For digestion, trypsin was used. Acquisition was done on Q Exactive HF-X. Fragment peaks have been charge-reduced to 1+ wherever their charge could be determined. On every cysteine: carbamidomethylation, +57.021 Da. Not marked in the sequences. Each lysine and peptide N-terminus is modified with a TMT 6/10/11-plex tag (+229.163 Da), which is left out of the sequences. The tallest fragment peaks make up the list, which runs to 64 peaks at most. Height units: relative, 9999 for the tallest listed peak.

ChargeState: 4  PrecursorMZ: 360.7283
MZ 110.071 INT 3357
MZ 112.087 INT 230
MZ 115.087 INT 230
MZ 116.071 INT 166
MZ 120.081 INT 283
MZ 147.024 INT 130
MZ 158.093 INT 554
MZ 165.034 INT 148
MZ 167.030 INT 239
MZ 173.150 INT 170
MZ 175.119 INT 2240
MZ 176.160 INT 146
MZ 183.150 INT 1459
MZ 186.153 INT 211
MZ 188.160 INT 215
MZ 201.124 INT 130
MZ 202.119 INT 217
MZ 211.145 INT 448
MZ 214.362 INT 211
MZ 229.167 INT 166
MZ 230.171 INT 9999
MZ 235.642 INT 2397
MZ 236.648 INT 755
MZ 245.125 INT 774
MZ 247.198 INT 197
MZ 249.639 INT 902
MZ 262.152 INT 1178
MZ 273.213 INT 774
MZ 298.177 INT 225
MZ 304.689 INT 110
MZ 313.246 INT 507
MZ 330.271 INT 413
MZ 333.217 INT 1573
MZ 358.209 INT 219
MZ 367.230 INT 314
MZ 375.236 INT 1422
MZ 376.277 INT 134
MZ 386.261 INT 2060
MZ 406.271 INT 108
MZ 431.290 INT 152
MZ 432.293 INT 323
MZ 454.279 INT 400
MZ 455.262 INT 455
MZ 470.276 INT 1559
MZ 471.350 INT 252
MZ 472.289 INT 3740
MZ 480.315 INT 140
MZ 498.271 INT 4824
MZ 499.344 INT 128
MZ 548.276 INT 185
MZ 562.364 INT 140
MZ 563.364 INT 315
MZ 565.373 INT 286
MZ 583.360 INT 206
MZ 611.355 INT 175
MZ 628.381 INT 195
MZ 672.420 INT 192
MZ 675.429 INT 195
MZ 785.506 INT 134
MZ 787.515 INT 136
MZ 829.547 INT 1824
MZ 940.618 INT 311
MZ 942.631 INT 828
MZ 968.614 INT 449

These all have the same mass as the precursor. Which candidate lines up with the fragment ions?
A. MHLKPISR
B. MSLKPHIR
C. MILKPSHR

Candidate A. Match counts for b and y ions: 11 for A, 1 for B and 1 for C.

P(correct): 0.99
Peaks accounted for: 175.119 -> y_1+; 262.152 -> y_2+; 375.236 -> y_3+; 472.289 -> y_4+; 236.648 -> y_4++; 829.547 -> y_5+; 942.631 -> y_6+; 498.271 -> b_2+; 249.639 -> b_2++; 611.355 -> b_3+; 968.614 -> b_4+; 158.093 -> y_1-NH3+; 245.125 -> y_2-NH3+; 358.209 -> y_3-NH3+; 454.279 -> y_4-H2O+; 455.262 -> y_4-NH3+; 406.271 -> y_5-H2O++; 333.217 -> a_1+; 470.276 -> a_2+; 583.360 -> a_3+; 940.618 -> a_4+; 183.150 -> internal PI-CO; 201.124 -> internal IS; 211.145 -> internal PI; 298.177 -> internal PIS; 471.350 -> internal LK; 110.071 -> H immonium; 112.087 -> R-NH3 immonium; 230.171 -> tag ion